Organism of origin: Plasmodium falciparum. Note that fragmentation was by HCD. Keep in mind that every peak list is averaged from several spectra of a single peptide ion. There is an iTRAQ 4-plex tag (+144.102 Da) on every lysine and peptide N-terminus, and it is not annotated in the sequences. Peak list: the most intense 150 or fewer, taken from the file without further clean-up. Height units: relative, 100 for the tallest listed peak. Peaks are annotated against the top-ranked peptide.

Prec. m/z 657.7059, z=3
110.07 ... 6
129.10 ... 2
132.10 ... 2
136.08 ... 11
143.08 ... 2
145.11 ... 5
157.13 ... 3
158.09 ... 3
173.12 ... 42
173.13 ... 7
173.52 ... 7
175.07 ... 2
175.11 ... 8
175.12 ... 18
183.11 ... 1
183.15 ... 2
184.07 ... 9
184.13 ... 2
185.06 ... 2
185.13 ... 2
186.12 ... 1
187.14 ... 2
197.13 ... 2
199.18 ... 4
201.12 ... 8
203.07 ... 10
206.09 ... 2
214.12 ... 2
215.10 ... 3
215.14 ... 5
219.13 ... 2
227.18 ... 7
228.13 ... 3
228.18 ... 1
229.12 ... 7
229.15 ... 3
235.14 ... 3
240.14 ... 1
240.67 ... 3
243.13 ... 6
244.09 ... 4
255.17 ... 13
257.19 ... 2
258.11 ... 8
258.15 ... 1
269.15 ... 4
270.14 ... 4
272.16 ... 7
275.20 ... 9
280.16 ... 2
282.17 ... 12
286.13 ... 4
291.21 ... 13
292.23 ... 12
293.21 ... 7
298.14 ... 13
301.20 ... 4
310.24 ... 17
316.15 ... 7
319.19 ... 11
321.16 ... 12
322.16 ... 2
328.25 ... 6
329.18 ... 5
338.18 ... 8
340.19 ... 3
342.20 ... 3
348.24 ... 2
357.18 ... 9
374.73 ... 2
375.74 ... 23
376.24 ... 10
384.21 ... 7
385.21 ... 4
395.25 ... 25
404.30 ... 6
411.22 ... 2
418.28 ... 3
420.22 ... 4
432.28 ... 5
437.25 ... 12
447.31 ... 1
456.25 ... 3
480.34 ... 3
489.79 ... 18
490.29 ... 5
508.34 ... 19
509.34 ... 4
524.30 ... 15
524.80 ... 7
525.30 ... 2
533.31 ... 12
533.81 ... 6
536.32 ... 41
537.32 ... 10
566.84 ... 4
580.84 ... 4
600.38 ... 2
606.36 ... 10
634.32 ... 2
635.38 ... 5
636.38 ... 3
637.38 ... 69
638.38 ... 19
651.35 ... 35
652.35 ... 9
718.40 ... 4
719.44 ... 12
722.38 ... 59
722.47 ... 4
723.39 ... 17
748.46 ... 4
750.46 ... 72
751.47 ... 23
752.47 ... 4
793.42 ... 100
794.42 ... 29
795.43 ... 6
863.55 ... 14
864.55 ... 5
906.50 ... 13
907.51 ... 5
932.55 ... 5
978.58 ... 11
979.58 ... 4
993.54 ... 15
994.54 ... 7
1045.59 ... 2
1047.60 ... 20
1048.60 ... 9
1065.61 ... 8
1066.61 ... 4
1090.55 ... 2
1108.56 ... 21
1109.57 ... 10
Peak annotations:
y1 +R	175.12
y2 +Y	338.18
y3 +V	437.25
y4 +V	536.32
y5 +D	651.35
y6 +A	722.38
y7 +A	793.42
y8 +L	906.50
y9 +S	993.54
y10 +D	1108.56
b1 +H	282.17
b2 +I	395.25
b3 +I	508.34
b4 +E	637.38
b4 2+	319.19
b5 +L	750.46
b5 2+	375.74
b6 +I	863.55
b6 2+	432.28
b7 +D	978.58
b7 2+	489.79
b8 +S	1065.61
b8 2+	533.31
b12 2+	718.40
y1-NH3	158.09
y2-NH3	321.16
y3-NH3	420.22
y5-NH3	634.32
y10-H2O	1090.55
b8-H2O	1047.60
b8-H2O 2+	524.30
b9-H2O 2+	580.84
a3	480.34
a5	722.47
int. AA	143.08
int. LA-CO	157.13
int. SL-CO	173.13
int. DS-CO	175.07
int. SL-H2O	183.11
int. DS-H2O	185.06
int. LA	185.13
int. II-CO	199.18
int. SL	201.12
int. DS	203.07
int. DV	215.10
int. IE-CO	215.14
int. II	227.18
int. ID	229.12
int. IE	243.13
int. AAD	258.11
int. SLA	272.16
int. IDS-H2O	298.14
int. IDS	316.15
int. LID	342.20
int. AADV	357.18
int. ADVV	385.21
imm H	110.07
imm Y	136.08
tag ion	145.11
int. II isotope	228.18
y2-NH3 isotope	322.16
b5 2+ isotope	376.24
b7 2+ isotope	490.29
b3 isotope	509.34
b8-H2O 2+ isotope	524.80
b8-H2O 2+ 2nd isotope	525.30
b8 2+ isotope	533.81
y4 isotope	537.32
b4 isotope	638.38
y5 isotope	652.35
y6 isotope	723.39
b5 isotope	751.47
b5 2nd isotope	752.47
y7 isotope	794.42
y7 2nd isotope	795.43
b6 isotope	864.55
y8 isotope	907.51
b7 isotope	979.58
y9 isotope	994.54
b8-H2O isotope	1048.60
b8 isotope	1066.61
y10 isotope	1109.57
Rank 1: HIIELIDSLAADVVYR [confident]
Modifications: only the fixed ones